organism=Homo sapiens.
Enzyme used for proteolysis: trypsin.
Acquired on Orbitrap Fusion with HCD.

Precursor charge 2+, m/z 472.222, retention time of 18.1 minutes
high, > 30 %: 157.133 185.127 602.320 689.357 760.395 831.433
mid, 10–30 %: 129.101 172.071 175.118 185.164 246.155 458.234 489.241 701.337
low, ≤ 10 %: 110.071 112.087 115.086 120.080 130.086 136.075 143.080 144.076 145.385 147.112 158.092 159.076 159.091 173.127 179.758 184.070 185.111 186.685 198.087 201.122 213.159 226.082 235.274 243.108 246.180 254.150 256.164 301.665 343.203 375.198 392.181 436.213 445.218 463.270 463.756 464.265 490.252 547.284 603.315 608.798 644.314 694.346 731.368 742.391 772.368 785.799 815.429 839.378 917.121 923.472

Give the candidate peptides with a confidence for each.
NGAGWGPER
Estimated probability: 99%
Other contenders: none found

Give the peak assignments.
701.34 [y6], 175.12 [y1], 458.23 [y4], 172.07 [b2], 243.11 [b3], 226.08 [b3-NH3], 644.31 [y5], 159.09 [Imm-W], 158.09 [y1-NH3], 772.37 [y7], 144.08 [a2], 112.09 [Imm-R-NH3]
Likely co-fragmented peptide: LAASLNEAR, charge 2, m/z 472.76; its peaks: 185.13 [b2], 246.16 [y2], 256.16 [b3], 375.20 [y3], 489.24 [y4], 602.32 [y5], 689.36 [y6], 760.40 [y7], 831.43 [y8]